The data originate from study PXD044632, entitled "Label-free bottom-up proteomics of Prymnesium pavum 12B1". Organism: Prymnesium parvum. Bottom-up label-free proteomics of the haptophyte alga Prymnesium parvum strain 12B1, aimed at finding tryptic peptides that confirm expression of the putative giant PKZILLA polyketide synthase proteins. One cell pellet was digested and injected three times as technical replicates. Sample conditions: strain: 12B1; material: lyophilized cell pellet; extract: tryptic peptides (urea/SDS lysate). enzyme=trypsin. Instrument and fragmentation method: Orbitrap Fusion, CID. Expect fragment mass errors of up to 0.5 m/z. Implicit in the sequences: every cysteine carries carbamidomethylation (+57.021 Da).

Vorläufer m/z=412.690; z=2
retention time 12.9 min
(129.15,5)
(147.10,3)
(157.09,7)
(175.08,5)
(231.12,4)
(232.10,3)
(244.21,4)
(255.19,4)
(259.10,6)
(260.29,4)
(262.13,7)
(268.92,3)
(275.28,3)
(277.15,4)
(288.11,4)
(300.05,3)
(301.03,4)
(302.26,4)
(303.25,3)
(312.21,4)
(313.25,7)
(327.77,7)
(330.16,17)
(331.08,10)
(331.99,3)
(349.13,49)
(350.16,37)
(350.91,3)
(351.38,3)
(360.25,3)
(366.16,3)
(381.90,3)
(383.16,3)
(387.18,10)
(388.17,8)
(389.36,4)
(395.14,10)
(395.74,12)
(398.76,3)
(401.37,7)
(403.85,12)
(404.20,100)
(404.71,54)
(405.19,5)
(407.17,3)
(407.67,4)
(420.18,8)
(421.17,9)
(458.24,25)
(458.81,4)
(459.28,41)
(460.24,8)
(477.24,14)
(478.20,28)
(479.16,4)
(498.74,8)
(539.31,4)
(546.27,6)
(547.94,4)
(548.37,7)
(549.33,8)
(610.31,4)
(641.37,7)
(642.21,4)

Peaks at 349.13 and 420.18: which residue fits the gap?
Observed 71.05, residue mass 71.04, matched to alanine (A).

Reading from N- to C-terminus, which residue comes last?
That is lysine (K).

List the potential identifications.
1. EFAGASDK | almost certain

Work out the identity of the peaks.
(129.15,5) ?
(147.10,3) y1
(157.09,7) ?
(175.08,5) ?
(231.12,4) ?
(232.10,3) ?
(244.21,4) ?
(255.19,4) ?
(259.10,6) b2-18
(260.29,4) ?
(262.13,7) y2
(268.92,3) ?
(275.28,3) ?
(277.15,4) b2
(288.11,4) ?
(300.05,3) ?
(301.03,4) ?
(302.26,4) ?
(303.25,3) ?
(312.21,4) ?
(313.25,7) ?
(327.77,7) ?
(330.16,17) b3-18
(331.08,10) ?
(331.99,3) ?
(349.13,49) y3
(350.16,37) ?
(350.91,3) ?
(351.38,3) ?
(360.25,3) ?
(366.16,3) ?
(381.90,3) ?
(383.16,3) ?
(387.18,10) b4-18
(388.17,8) ?
(389.36,4) ?
(395.14,10) ?
(395.74,12) ?
(398.76,3) ?
(401.37,7) ?
(403.85,12) precursor-18^2
(404.20,100) ?
(404.71,54) ?
(405.19,5) ?
(407.17,3) ?
(407.67,4) ?
(420.18,8) y4
(421.17,9) ?
(458.24,25) b5-18
(458.81,4) ?
(459.28,41) ?
(460.24,8) ?
(477.24,14) y5
(478.20,28) ?
(479.16,4) ?
(498.74,8) ?
(539.31,4) ?
(546.27,6) ?
(547.94,4) ?
(548.37,7) ?
(549.33,8) ?
(610.31,4) ?
(641.37,7) ?
(642.21,4) ?

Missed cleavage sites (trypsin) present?
Missed sites: 0.

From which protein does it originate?
Endoplasmic reticulum resident protein 29 (AB1Y20_015816, A0AB34JZJ9), residues 161 to 168.